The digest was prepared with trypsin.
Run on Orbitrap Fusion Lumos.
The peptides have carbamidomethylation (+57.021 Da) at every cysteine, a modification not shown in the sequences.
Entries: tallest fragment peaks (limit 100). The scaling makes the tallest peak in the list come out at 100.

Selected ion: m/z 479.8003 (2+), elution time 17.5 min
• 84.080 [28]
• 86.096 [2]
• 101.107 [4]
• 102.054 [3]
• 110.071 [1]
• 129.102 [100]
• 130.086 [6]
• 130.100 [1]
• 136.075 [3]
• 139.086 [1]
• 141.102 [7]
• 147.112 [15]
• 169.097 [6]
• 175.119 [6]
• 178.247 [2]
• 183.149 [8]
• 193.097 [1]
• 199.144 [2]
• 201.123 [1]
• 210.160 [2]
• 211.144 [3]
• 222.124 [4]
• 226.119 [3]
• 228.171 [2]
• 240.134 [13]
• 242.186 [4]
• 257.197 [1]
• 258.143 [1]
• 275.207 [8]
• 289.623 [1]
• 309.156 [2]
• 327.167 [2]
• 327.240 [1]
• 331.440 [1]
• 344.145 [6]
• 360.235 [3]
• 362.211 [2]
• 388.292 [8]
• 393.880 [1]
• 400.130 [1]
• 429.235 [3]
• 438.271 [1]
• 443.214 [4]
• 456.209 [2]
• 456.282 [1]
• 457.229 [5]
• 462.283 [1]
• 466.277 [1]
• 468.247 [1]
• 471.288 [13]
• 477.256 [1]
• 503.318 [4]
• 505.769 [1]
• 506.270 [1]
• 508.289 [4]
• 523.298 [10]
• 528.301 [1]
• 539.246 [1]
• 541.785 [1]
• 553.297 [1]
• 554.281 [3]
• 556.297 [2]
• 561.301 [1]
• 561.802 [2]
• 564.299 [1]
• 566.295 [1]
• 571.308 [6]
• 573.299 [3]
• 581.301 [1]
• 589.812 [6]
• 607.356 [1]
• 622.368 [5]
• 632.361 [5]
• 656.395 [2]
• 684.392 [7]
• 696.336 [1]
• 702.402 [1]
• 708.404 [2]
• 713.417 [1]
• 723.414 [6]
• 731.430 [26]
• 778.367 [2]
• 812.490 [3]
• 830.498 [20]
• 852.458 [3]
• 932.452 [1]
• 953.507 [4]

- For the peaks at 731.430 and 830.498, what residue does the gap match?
  The gap amounts to 99.068; the matching residue is valine (V) at residue mass 99.068.

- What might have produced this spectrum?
  KVEVSGVIK
Est. probability: 0.90
Competing matches: KVVESGVIK (prob. 0.05)
The order of two neighbouring residues is in doubt.

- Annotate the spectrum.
  129.10 y1-H2O
84.08 immonium K-NH3
731.43 y7
830.50 y8
147.11 y1
471.29 precursor-NH3^2
130.09 y1-NH3
242.19 y2-H2O
101.11 a1
503.32 y5
102.05 immonium E
812.49 b8
211.14 b2-NH3
210.16 b2-H2O
86.10 immonium L/I
228.17 b2
713.42 y7-H2O
456.28 b4
438.27 b4-H2O

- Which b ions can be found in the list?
  b2, b4 and b8.